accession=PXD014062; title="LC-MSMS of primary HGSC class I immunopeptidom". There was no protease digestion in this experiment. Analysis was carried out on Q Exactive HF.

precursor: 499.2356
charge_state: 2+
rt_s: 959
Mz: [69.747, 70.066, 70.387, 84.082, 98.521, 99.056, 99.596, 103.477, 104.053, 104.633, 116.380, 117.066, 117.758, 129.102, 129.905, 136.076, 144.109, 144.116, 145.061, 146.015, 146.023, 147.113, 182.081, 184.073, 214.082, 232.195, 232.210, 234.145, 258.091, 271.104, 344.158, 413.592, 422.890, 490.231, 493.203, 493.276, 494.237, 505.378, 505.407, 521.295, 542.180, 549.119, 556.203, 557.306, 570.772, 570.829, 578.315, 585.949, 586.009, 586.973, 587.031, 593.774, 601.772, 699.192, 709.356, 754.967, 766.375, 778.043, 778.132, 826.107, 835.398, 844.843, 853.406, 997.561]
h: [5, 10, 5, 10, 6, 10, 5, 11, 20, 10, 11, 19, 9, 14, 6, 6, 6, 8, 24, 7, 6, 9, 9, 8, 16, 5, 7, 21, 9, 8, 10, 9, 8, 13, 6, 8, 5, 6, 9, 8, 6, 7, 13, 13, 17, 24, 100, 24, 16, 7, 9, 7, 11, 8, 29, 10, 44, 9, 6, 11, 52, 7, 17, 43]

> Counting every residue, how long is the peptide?
A total of 11 residues.

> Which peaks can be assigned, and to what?
147.113 = y1 +K, 234.145 = y2 +S, 521.295 = y5 +STV, 578.315 = y6 +G, 709.356 = y7 +M, 766.375 = y8 +G, 853.406 = y9 +S, 145.061 = b2 +GS, 129.102 = y1-H2O, 835.398 = y9-H2O, 214.082 = b3-H2O, 271.104 = b4-H2O, 117.066 = a2, 490.231 = p-H2O++, 84.082 = immonium K-NH3, 104.053 = immonium M

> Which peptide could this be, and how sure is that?
GSSGMGSTVSK
ID confidence: 99%

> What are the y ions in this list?
y1, y2, y5, y6, y7, y8 and y9.

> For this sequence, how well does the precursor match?
That is an error of +2.0 ppm, since the calculated m/z is 499.2346.

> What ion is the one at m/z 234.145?
The peak at m/z 234.145 comes from y2, that is, the last 2 residues (SK), charge 1+.

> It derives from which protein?
Replication protein A 70 kDa DNA-binding subunit (RPA1, P27694), residues 147 to 157.